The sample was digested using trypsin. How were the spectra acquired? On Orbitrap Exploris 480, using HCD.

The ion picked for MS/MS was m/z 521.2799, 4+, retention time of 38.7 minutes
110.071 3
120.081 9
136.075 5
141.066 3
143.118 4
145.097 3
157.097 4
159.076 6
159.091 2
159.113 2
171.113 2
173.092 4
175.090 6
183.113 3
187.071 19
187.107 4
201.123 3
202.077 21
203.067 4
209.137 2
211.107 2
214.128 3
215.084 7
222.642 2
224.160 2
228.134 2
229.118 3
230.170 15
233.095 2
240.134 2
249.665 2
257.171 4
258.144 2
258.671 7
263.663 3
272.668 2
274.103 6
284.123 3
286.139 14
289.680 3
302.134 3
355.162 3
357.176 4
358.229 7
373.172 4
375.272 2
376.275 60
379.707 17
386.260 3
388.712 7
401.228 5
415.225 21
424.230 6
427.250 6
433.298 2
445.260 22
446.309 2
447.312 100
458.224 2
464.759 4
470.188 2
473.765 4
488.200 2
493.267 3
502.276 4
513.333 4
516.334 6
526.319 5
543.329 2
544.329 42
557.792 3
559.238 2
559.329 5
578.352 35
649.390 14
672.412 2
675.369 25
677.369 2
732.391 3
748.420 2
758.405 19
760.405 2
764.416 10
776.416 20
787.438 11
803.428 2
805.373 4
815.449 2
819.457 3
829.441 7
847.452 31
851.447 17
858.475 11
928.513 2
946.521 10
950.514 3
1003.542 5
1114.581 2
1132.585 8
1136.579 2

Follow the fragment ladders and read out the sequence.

The precursor at m/z 521.2799 with charge 4+ has a neutral mass of 2081.090 Da.

From a start of water plus a proton (19.018), the y ions read from the C-terminal end:
y1 376.275: +357.257 = K(+229.16)
y2 447.312: +71.037 = A
y3 578.352: +131.040 = M
y4 649.390: +71.038 = A
y5 764.416: +115.026 = D
y6 851.447: +87.031 = S
y7 950.514: +99.067 = V
y? 1136.579: +186.065 = tentatively W, or A + D, or E + G, order unknown
Intact peptide (MH+) less the final y ion: 945.52 = a gap, left open

b ladder as read from the N-terminus, with a proton (1.007) as the base:
b1 358.229: +357.222 = Q with the terminal +229.16
b2 445.260: +87.031 = S
b3 544.329: +99.069 = V
b4 675.369: +131.040 = M
b5 776.416: +101.047 = T
b6 847.452: +71.036 = A
b7 946.521: +99.069 = V
b8 1003.542: +57.021 = G
b9 1132.585: +129.043 = E

This spectrum was matched to (tmt)-QSVMTAVGEVSDAMAK(tmt), which has a computed mass of 2081.090 Da.

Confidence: 99%
Ion assignments:
* 143.118 = int(AV-CO)
* 145.097 = int(TA-CO)
* 157.097 = int(VG)
* 159.076 = int(GE-CO)
* 159.113 = int(SV-CO)
* 171.113 = int(AV)
* 173.092 = int(TA)
* 187.071 = int(GE)
* 187.107 = int(SV)
* 201.123 = int(EV-CO)
* 203.067 = int(SD)
* 211.107 = int(EV-H2O)
* 215.084 = int(MT-H2O)
* 224.160 = y2++
* 228.134 = int(AVG)
* 229.118 = int(EV)
* 230.170 = cleaved tag
* 233.095 = int(MT)
* 274.103 = int(SDA)
* 284.123 = int(VSD-H2O)
* 286.139 = int(VGE)
* 289.680 = y3++
* 302.134 = int(VSD)
* 357.176 = int(AVGE)
* 358.229 = b1+
* 373.172 = int(GEVS)
* 376.275 = y1+
* 427.250 = b2-H2O+
* 445.260 = b2+
* 447.312 = y2+
* 516.334 = a3+
* 526.319 = b3-H2O+
* 544.329 = b3+
* 578.352 = y3+
* 649.390 = y4+
* 675.369 = b4+
* 748.420 = a5+
* 758.405 = b5-H2O+
* 764.416 = y5+
* 776.416 = b5+
* 819.457 = a6+
* 829.441 = b6-H2O+
* 847.452 = b6+
* 851.447 = y6+
* 928.513 = b7-H2O+
* 946.521 = b7+
* 950.514 = y7+
* 1003.542 = b8+
* 1114.581 = b9-H2O+
* 1132.585 = b9+
* 1136.579 = y9+